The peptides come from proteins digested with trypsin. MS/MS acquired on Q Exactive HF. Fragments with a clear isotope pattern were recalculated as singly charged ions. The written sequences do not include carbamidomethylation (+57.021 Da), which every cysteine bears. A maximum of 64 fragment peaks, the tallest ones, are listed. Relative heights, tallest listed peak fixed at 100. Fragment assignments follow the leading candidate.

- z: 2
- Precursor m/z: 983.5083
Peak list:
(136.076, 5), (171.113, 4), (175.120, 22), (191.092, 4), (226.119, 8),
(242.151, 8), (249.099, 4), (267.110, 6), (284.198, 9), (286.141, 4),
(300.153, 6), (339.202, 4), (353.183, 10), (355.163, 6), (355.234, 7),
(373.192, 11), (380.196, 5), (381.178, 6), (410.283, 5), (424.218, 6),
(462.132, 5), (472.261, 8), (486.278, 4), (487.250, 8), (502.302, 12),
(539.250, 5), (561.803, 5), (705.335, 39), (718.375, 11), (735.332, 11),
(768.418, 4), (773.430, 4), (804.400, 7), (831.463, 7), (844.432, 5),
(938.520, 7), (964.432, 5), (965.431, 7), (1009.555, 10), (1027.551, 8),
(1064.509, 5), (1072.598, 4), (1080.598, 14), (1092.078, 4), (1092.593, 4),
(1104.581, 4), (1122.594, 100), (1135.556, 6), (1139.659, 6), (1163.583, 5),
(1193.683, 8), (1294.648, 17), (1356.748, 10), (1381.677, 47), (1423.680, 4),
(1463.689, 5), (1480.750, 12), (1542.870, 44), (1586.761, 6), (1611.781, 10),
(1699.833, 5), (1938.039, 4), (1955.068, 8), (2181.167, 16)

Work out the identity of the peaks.
1122.594: y10, 1381.677: y13, 175.120: y1, 1294.648: y12, 1480.750: y14, 502.302: y4, 373.192: internal GLAM, 718.375: y6, 1611.781: y15, 284.198: b3, 242.151: internal GLA, 355.234: b4, 831.463: y7, 1135.556: b12, 844.432: b9, 561.803: y10^2, 1104.581: y10-H2O, 486.278: b5, 171.113: b2

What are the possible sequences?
{"IGLAMVSGDPGHLTDVLDR": 0.99}

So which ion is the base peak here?
That peak, m/z 1122.594, is y10: the last 10 residues (PGHLTDVLDR), charge 1+.

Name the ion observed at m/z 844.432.
The m/z 844.432 peak is b9, meaning the first 9 residues (IGLAMVSGD), charge 1+.

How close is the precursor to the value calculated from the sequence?
Since the calculated m/z is 983.5068, the error works out to +1.6 ppm.